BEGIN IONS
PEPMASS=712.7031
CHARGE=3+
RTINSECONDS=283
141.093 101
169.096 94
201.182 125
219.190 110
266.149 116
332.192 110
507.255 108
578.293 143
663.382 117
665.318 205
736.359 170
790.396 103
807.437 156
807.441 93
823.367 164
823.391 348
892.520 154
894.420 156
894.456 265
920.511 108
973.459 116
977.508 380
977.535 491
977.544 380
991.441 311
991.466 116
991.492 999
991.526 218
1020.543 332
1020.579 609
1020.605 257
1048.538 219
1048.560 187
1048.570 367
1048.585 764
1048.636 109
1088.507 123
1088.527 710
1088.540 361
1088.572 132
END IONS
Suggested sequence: (itraq8)-RSDSGLGAPPASASASASSR [almost certain]
Elemental formula: C79[13C]7H146N29[15N]O33
Intensity explained: 56%
Backbone bonds with an ion: 13 of 19
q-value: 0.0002
Observed mass: 2135.087 Da
Marked peaks:
169.096	AP internal
266.149	APP internal
332.192	b(3)++
507.255	y(5)
578.293	y(6)
663.382	b(3)
665.318	y(7)
736.359	y(8)
790.396	b(5)-NH3
807.437	b(5)
823.391	y(9)
892.520	a(6)
894.420	y(10)
894.456	b(17)++
920.511	b(6)
973.459	y(11)-H2O
977.535	b(7)
991.492	y(11)
1020.579	a(8)
1048.570	b(8)
1088.527	y(12)

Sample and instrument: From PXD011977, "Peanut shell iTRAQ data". Derived from Arachis hypogaea. Sample details: run type: fraction series; material: shell; extract: high-pH reversed-phase peptide fraction; itraq channels: mixed treatment conditions. The protein sample was treated with trypsin for digestion. Source instrument: TripleTOF 5600.